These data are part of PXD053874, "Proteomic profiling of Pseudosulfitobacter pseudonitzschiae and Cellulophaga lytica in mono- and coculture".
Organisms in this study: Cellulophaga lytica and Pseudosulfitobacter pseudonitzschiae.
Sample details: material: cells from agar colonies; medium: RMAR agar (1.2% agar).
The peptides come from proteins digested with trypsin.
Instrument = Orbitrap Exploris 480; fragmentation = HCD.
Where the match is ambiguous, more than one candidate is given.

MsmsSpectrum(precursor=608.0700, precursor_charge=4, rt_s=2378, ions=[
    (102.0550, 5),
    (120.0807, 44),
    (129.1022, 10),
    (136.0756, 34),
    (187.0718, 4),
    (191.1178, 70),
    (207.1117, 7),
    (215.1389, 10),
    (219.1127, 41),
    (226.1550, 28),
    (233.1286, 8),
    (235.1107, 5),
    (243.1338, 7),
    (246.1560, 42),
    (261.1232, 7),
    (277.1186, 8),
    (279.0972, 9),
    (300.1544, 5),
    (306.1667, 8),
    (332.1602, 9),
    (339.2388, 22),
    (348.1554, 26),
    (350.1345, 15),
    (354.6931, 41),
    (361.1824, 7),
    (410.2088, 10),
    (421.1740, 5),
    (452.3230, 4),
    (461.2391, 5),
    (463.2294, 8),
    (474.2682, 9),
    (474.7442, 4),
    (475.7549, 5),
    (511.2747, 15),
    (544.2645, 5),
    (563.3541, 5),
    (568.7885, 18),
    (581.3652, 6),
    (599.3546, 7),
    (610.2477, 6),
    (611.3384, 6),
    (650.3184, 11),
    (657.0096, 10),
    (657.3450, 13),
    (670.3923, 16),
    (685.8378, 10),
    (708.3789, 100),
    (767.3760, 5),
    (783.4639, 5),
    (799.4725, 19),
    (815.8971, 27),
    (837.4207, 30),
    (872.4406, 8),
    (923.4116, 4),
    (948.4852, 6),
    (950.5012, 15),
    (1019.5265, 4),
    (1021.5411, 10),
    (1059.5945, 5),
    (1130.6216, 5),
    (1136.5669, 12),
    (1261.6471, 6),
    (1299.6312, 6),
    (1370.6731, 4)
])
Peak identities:
246.1560	y(2)
361.1824	y(3)
474.2682	y(4)
306.1667	y(5)++
708.3789	y(6)
354.6931	y(6)++
837.4207	y(7)
950.5012	y(8)
475.7549	y(8)++
1021.5411	y(9)
511.2747	y(9)++
1136.5669	y(10)
568.7885	y(10)++
1299.6312	y(11)
650.3184	y(11)++
1370.6731	y(12)
685.8378	y(12)++
767.3760	y(13)++
815.8971	y(14)++
544.2645	y(14)+++
872.4406	y(15)++
657.0096	y(17)+++
219.1127	b(2)
348.1554	b(3)
461.2391	b(4)
799.4725	b(7)
1059.5945	b(9)
1130.6216	b(10)
410.2088	y(7)-H2O++
191.1178	a(2)
187.0718	int. DA
215.1389	int. EL-CO
226.1550	int. PK
233.1286	int. PY-CO
243.1338	int. EL
261.1232	int. PY
277.1186	int. FE
279.0972	int. YD
300.1544	int. DAL
332.1602	int. PYA
339.2388	int. LPK
350.1345	int. AYD
421.1740	int. AYDA
452.3230	int. LPKL
463.2294	int. PHID
599.3546	int. PKLPY
610.2477	int. PYAYD
670.3923	int. PKLPYA
102.0550	Imm-E
120.0807	Imm-F
136.0756	Imm-Y
657.3450	y(17)+++ M+1
Best match: AFELPKLPYAYDALEPHIDAR
P(correct): 0.99
Molecular formula: C114H169N27O32; Intensity explained: 93%; From protein: Superoxide dismutase (Celly_1246, F0RGP5); Taxon: Cellulophaga lytica; Specificity: one end was not made by the enzyme; Stretches of unproven order: A1-F2, P5-K6, A20-R21